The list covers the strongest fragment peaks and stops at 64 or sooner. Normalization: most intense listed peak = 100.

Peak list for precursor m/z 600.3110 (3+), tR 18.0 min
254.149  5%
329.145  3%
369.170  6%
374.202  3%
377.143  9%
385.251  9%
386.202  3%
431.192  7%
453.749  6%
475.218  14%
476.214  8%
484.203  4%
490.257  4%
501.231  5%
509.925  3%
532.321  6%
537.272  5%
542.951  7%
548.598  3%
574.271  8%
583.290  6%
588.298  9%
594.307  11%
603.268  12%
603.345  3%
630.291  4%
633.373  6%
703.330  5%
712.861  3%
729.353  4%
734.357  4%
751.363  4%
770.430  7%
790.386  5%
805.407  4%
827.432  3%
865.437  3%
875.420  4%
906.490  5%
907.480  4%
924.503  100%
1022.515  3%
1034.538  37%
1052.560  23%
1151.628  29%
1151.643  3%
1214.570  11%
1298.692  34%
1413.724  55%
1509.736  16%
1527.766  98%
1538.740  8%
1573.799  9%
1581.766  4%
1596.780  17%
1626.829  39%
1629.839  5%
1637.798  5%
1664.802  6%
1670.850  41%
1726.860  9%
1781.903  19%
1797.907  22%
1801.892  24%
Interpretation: ATVNDFVQPGHTFPLR, very strong, 99%
Mods: none; Mass error: -2.8 ppm; Intensity explained: 66%; Cleavages seen: 11 of 15; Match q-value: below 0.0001; Protein: Riboflavin biosynthesis protein RibBA (ribBA, B2UNE8); Precursor neutral mass: 1797.911 Da
Fragment ions:
b3-H2O: 254.149
internal-VND: 329.145
b4-NH3: 369.170
internal-NDF: 377.143
y3: 385.251
b4: 386.202
y8-H2O^2: 453.749
internal-VNDF: 476.214
b5-NH3: 484.203
b5: 501.231
y13^3: 509.925
y4: 532.321
y14^3: 542.951
parent-H2O^3: 594.307
b6-H2O: 630.291
y5: 633.373
b7-H2O: 729.353
y6: 770.430
y14-NH3^2: 805.407
b8: 875.420
y8-H2O: 906.490
y8-NH3: 907.480
y8: 924.503
y9-H2O: 1034.538
y9: 1052.560
y10: 1151.628
y11: 1298.692
y12: 1413.724
y13-H2O: 1509.736
y13: 1527.766
y14: 1626.829
Likely co-fragmented peptide: MPLVFHGGSGSELSDIR/3 at m/z 601.30, with y4 490.257, y5 603.345, y12 1214.570, y15 1573.799, y16 1670.850

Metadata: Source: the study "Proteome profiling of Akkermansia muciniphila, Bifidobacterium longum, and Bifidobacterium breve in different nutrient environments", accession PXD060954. The analysed material came from Akkermansia muciniphila ATCC BAA-835. Conditions of this sample: strain: ATCC BAA-835; treatment: monoculture; medium: BHI base medium; material: cell pellet; time: 24 h. Protease used: trypsin. The peptides were measured on timsTOF Pro.